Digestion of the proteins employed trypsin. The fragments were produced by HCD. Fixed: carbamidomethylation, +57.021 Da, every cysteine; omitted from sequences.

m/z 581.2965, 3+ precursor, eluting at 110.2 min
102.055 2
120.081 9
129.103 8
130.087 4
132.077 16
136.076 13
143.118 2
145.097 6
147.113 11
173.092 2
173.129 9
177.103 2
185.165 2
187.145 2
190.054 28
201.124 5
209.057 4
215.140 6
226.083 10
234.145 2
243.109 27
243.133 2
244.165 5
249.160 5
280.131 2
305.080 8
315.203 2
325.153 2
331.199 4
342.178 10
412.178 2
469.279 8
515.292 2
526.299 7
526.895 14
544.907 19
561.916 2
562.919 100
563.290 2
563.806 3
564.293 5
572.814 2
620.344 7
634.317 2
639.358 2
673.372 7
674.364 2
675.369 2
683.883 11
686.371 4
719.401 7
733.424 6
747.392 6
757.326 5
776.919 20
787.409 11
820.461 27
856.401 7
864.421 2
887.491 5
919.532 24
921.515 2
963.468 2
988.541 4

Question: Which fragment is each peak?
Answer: 120.081 -> imm(F); 129.103 -> y1-H2O; 130.087 -> y1-NH3; 147.113 -> y1; 190.054 -> b1; 201.124 -> y2-NH3; 305.080 -> b2; 315.203 -> y3; 469.279 -> y5; 526.299 -> y6; 673.372 -> y7; 675.369 -> y13-NH3^2+; 683.883 -> y13^2+; 719.401 -> y14^2+; 757.326 -> b6; 776.919 -> y15^2+; 787.409 -> y8; 856.401 -> b7

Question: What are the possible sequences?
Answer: [Acetyl]-M[Oxidation]DAPRQVVNFGPGPAK - 0.99
Likely interfering peptide: NQVSLTCLVK/2 at m/z 581.32, with 243.109 -> b2; 342.178 -> b3; 620.344 -> y5; 733.424 -> y6; 820.461 -> y7; 919.532 -> y8